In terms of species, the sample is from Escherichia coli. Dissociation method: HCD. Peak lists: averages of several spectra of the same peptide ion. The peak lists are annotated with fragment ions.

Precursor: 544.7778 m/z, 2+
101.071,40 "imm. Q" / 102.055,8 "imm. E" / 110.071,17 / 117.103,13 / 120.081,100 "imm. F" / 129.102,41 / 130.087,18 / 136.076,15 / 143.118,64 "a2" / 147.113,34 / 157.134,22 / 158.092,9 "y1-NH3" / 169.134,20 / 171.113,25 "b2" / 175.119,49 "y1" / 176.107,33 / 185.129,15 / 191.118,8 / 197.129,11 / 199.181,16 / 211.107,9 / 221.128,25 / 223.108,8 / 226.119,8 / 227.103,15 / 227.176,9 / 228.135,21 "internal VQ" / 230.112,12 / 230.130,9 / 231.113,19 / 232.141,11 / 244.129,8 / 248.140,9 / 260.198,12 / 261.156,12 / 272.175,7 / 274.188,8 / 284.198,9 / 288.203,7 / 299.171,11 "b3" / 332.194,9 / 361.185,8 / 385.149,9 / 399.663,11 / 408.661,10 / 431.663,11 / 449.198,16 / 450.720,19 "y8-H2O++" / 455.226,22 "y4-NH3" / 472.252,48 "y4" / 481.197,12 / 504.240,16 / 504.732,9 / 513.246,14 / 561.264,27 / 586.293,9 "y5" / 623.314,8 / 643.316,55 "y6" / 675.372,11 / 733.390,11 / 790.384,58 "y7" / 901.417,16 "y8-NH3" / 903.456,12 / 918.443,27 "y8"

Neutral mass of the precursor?
The m/z less the proton mass (1.00728), all multiplied by 2, is 1087.541 Da.

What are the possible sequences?
AVQFGNPAER
Confidence in the match: firm, 99%

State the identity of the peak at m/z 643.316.
The ion y6 gives the peak at m/z 643.316; it corresponds to the last 6 residues (GNPAER), charge 1+.

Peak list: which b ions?
b2 and b3.

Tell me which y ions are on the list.
y1, y4, y5, y6, y7 and y8.

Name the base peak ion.
The peak at m/z 120.081 is imm. F: the immonium ion of phenylalanine.